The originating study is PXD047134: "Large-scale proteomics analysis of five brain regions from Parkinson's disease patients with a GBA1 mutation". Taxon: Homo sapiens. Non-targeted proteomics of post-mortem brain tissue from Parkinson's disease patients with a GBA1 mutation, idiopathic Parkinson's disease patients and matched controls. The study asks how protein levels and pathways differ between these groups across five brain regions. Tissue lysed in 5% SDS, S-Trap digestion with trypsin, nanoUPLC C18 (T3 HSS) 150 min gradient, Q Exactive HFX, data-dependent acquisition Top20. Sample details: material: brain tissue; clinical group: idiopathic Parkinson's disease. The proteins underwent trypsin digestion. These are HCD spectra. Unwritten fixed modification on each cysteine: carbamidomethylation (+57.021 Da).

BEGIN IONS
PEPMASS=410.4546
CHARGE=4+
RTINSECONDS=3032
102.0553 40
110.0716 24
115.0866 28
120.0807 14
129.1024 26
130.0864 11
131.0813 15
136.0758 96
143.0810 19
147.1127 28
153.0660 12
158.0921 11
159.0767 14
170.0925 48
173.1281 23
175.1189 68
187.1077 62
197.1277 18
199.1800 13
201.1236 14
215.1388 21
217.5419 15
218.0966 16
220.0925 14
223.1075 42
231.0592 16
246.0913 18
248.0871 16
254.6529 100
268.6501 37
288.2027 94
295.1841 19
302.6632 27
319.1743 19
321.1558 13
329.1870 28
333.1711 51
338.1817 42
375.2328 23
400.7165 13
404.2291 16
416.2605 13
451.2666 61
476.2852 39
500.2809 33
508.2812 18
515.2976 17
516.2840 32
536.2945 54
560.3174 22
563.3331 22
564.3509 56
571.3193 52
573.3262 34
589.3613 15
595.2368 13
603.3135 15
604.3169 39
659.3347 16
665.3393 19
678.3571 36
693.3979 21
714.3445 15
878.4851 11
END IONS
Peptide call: ASYSSQHGHLGPELR 99%
Modified residues: none
Calculated monoisotopic mass: 1637.7910 Da
Precursor mass error: -1.0 ppm
Intensity explained: 23%
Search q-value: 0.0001
Neutral mass: 1637.789 Da
Fragment annotation:
m/z 102.06: Imm-E
m/z 110.07: Imm-H
m/z 131.08: a2
m/z 136.08: Imm-Y
m/z 158.09: y1-NH3
m/z 159.08: b2
m/z 175.12: y1
m/z 288.20: y2
m/z 571.32: y5
m/z 659.33: y12++
m/z 878.49: y8
Likely also present: IREHELLYR (3+, m/z 410.23): y2 338.18, y3 451.27, b4 536.29, y4 564.35, b5 665.34